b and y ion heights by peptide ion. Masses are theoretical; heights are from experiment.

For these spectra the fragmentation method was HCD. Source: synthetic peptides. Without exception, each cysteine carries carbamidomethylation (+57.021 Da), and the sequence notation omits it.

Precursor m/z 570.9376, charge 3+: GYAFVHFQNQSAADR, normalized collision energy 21
175.12 113 y1,
216.61 24 y4^2,
221.09 2240 b2,
260.13 56 y5^2,
290.15 65 y2,
292.13 1074 b3,
324.16 124 y6^2,
361.18 343 y3,
381.18 200 y7^2,
432.22 764 y4,
439.20 172 b4,
445.21 33 y8^2,
475.73 98 b8^2,
518.74 153 y9^2,
519.25 1888 y5,
532.75 277 b9^2,
538.27 81 b5,
587.27 779 y10^2,
596.78 787 b10^2,
636.81 1453 y11^2,
640.30 339 b11^2,
647.31 305 y6,
675.32 86 b6,
675.81 46 b12^2,
710.34 3464 y12^2,
711.33 84 b13^2,
745.86 10000 y13^2,
761.35 310 y7,
822.39 43 b7,
889.41 72 y8,
950.45 211 b8,
1036.48 104 y9,
1064.49 134 b9,
1173.54 21 y10,
1192.55 29 b10

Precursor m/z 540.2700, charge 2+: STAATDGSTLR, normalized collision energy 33
175.12 889 y1,
189.09 2551 b2,
260.12 1973 b3,
288.20 280 y2,
331.16 695 b4,
375.19 307 y7^2,
389.25 393 y3,
476.28 522 y4,
533.30 6641 y5,
648.33 5566 y6,
749.38 10000 y7,
820.42 6895 y8,
891.45 8306 y9

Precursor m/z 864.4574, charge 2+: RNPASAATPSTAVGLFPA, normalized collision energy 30
187.11 10000 y2,
271.15 290 b2,
334.18 1914 y3,
433.73 173 b9^2,
439.24 437 b4,
477.24 428 b10^2,
526.27 450 b5,
527.77 321 b11^2,
563.29 1099 b12^2,
597.31 457 b6,
612.82 504 b13^2,
641.33 1200 b14^2,
668.35 1459 b7,
769.40 4734 b8,
771.41 321 b16^2,
953.48 201 b10,
1054.53 271 b11,
1125.56 1121 b12,
1224.63 777 b13,
1281.65 1703 b14,
1394.74 1556 b15,
1541.81 2294 b16

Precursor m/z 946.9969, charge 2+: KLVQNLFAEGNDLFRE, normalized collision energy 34
148.06 978 y1,
242.19 1975 b2,
304.16 1077 y2,
341.25 3296 b3,
451.23 1559 y3,
469.31 1161 b4,
564.31 7860 y4,
583.36 824 b5,
696.44 1039 b6,
793.38 1012 y6,
843.51 701 b7,
850.41 7415 y7,
873.47 367 b15^2,
979.45 4150 y8,
1050.49 8533 y9,
1197.55 10000 y10,
1310.64 3455 y11,
1424.68 3327 y12,
1552.74 873 y13

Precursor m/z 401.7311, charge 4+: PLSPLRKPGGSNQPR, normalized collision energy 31
175.12 4583 y1,
211.14 3130 b2,
272.17 10000 y2,
298.18 1832 b3,
400.23 2961 y3,
402.23 4421 b12^3,
436.25 5269 y12^3,
465.26 7124 y13^3,
502.95 3218 y14^3,
514.27 2050 y4,
653.87 7070 y12^2,
697.39 2057 y13^2

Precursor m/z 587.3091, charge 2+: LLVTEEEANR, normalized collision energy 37
175.12 1702 y1,
227.18 9409 b2,
289.16 527 y2,
326.24 376 b3,
360.20 2076 y3,
424.69 102 y7^2,
427.29 109 b4,
489.24 2335 y4,
618.28 3745 y5,
747.33 3491 y6,
848.37 10000 y7,
947.44 7495 y8,
1060.53 853 y9

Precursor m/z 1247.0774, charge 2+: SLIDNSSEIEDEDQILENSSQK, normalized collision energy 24
147.11 528 y1,
201.12 1077 b2,
275.17 636 y2,
314.21 632 b3,
362.20 2177 y3,
429.23 880 b4,
449.24 3337 y4,
543.28 809 b5,
563.28 6113 y5,
630.31 1508 b6,
692.32 7070 y6,
717.34 407 b7,
805.41 10000 y7,
846.38 1965 b8,
918.49 2502 y8,
959.47 2021 b9,
1032.96 843 y18^2,
1046.55 2233 y9,
1088.51 761 b10,
1090.48 899 y19^2,
1147.02 709 y20^2,
1161.57 1627 y10,
1203.54 733 b11,
1290.62 1488 y11,
1332.58 714 b12,
1405.64 3191 y12,
1447.61 1067 b13,
1534.69 6406 y13,
1575.67 836 b14,
1647.77 3445 y14,
1688.75 1251 b15,
1776.81 1370 y15,
1801.83 767 b16,
1863.85 1288 y16,
1930.88 583 b17,
1950.88 859 y17

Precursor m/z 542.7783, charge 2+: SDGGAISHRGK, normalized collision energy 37
147.11 616 y1,
203.07 3049 b2,
317.11 809 b4,
349.21 853 y6^2,
360.24 787 y3,
388.15 2284 b5,
441.75 4922 y9^2,
497.29 2058 y4,
499.26 1053 y10^2,
584.33 10000 y5,
697.41 4470 y6,
768.45 1058 y7,
882.49 2747 y9

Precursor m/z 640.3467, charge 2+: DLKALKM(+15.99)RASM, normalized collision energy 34
150.06 633 y1,
229.12 1166 b2,
237.09 296 y2,
357.21 1708 b3,
370.18 300 y6^2,
426.73 250 y7^2,
428.25 7383 b4,
462.24 1467 y8^2,
464.23 684 y4,
486.79 396 b8^2,
522.31 562 b9^2,
526.29 9380 y9^2,
541.33 2820 b5,
565.82 934 b10^2,
582.83 5107 y10^2,
611.26 3997 y5,
669.43 331 b6,
739.36 6221 y6,
852.44 6694 y7,
923.48 10000 y8,
1051.58 1225 y9

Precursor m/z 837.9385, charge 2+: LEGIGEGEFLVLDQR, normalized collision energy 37
175.12 1052 y1,
243.13 3662 b2,
300.16 5342 b3,
303.18 10000 y2,
413.24 73 b4,
418.20 782 y3,
470.26 65 b5,
531.29 1581 y4,
599.30 39 b6,
603.31 28 y10^2,
630.36 1556 y5,
743.44 1284 y6,
785.37 102 b8,
890.51 1901 y7,
932.44 28 b9,
1019.55 517 y8,
1076.57 2678 y9,
1205.62 694 y10,
1262.64 3372 y11,
1375.72 196 y12,
1432.74 707 y13,
1561.79 42 y14

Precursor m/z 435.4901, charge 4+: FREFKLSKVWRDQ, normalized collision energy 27
147.08 1267 y1,
152.59 27 b2^2,
217.11 70 b3^2,
262.10 275 y2,
290.65 45 b4^2,
302.65 267 y4^2,
304.18 1171 b2,
344.53 326 y8^3,
346.20 372 b8^3,
352.18 1033 y5^2,
354.70 764 b5^2,
379.23 1676 b9^3,
387.22 548 y9^3,
411.24 1025 b6^2,
416.23 1131 y6^2,
418.20 1399 y3,
433.22 4990 b3,
436.25 10000 y10^3,
441.25 313 b10^3,
454.75 621 b7^2,
459.74 2703 y7^2,
493.29 395 b11^3,
516.29 5664 y8^2,
518.80 3713 b8^2,
531.29 340 y12^3,
531.63 2900 b12^3,
568.33 331 b9^2,
580.29 2190 b4,
604.28 5273 y4,
703.35 1431 y5,
708.38 858 b5,
718.39 44 y11^2,
821.47 270 b6,
831.45 181 y6,
908.50 186 b7,
918.48 209 y7

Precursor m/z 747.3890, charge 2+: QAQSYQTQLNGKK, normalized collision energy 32
147.11 4236 y1,
200.10 4263 b2,
328.16 1786 b3,
332.23 3445 y3,
559.36 1454 y5,
647.84 1523 y11^2,
683.36 10000 y12^2,
788.46 4409 y7,
1079.58 3472 y9,
1166.62 5415 y10,
1294.68 1610 y11

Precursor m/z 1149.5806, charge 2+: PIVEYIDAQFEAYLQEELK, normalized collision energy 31
147.11 668 y1,
211.14 10000 b2,
310.21 5020 b3,
439.26 7910 b4,
602.32 4546 b5,
646.34 2964 y5,
759.42 4656 y6,
830.43 1370 b7,
922.49 2983 y7,
993.53 1780 y8,
1269.64 1531 y10,
1468.73 1564 y12